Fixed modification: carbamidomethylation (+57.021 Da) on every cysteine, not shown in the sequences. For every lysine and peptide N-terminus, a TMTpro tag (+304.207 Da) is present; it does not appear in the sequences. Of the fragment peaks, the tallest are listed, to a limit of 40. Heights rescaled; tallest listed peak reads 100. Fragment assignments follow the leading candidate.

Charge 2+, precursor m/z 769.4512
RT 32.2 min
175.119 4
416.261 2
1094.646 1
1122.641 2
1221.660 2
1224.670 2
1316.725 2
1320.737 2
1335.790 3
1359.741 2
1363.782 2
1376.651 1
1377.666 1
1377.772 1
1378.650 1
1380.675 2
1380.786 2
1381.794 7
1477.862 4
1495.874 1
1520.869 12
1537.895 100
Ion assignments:
y1 +R	175.119
y4 +AVA	416.261
b4	1122.641
b7 +AVA	1363.782
a4	1094.646
a7	1335.790
parent	1537.895
Top hit: KYAEAVAR with a sodium ion in place of a proton (+21.982 Da) (unlocalised)
Confidence: low, 40%
Lower-ranked matches: none of these - low, 60%
Neutral mass: 1536.888 Da

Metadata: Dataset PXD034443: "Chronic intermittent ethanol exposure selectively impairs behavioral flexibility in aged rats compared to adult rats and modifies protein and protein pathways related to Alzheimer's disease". The sample was obtained from Rattus norvegicus. The sample: material: hippocampus; time: aged (70 weeks old at start); tmt mix: ethanol gavage and water gavage rats; fraction: 10. The proteins underwent trypsin digestion. Acquired on Q Exactive HF.